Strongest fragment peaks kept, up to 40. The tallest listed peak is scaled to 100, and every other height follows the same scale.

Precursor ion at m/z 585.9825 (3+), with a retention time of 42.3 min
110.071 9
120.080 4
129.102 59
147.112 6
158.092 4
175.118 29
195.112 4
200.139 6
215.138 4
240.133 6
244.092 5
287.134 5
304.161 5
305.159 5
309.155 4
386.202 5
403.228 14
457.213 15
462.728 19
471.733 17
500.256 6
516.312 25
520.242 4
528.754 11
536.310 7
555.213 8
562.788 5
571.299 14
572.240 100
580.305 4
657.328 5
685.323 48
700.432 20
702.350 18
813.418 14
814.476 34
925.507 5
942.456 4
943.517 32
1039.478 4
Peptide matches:
- RANDDLKENIAIVER [99%]
Modified residues: none
Elemental formula: C73H126N24O26
Calculated monoisotopic mass: 1754.9275 Da
Mass error: -1.0 ppm
Intensity explained: 75%
Precursor neutral mass: 1754.926 Da
Residues whose order the peaks leave open: R1-D4, I10-A11
Peak assignments:
158.092: y1-NH3
175.118: y1
244.092: EN internal
287.134: y2-NH3
304.161: y2
386.202: y3-NH3
403.228: y3
457.213: b4
462.728: b8-H2O^2+
471.733: b8^2+
516.312: y4
520.242: b9-NH3^2+
528.754: b9^2+
536.310: y9^2+
555.213: b5-NH3
572.240: b5
580.305: precursor-NH3^3+
657.328: a6
685.323: b6
700.432: y6
813.418: b7
814.476: y7
925.507: y8-H2O
942.456: b8
943.517: y8
1039.478: b9-NH3

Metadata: The material is from Homo sapiens. The sample: clinical group: histologically normal; time: adult; material: heart; extract: SDS-PAGE gel protein fractionation; method: gel fractionation, LTQ Orbitrap Elite; fraction: 06. Fragmentation was carried out by HCD.